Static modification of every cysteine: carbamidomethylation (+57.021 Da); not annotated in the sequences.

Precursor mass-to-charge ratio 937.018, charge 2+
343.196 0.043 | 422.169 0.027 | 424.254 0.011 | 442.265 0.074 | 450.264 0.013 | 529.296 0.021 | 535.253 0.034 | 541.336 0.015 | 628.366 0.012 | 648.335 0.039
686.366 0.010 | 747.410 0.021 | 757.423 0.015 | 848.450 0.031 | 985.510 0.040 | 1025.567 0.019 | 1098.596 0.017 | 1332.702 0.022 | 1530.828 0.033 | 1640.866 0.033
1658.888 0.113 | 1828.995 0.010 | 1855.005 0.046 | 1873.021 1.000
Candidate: TLQVVSFLHTVLLCDK, probability 99%
Theoretical neutral mass: 1872.0179 Da
Bond coverage: 12 of 15
Precursor neutral mass: 1872.021 Da
Stretches of unproven order: T1-L2, C14-K16
Fragment annotation: precursor (1873.021); y14 (1658.888); b4 (442.265); b3 (343.196); y8 (985.510); y5 (648.335); y4 (535.253); y13 (1530.828); y14-H2O (1640.866); y7 (848.450); y3 (422.169); y11 (1332.702); y6 (747.410); b9 (1025.567); y9 (1098.596); b7-H2O (757.423); b5 (541.336); b6 (628.366); b4-H2O (424.254)

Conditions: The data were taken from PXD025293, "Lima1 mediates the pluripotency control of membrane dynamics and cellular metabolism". Organism of origin: Mus musculus. Experimental condition: treatment: proximity-dependent biotinylation of Lima1 interactors; extract: anti-biotin antibody enrichment of biotinylated peptides. Enzymatic digestion was performed using trypsin. Data were collected on timsTOF Pro. These are deconvoluted peaks, so an ion of higher charge, the precursor included, can appear at its 1+ m/z.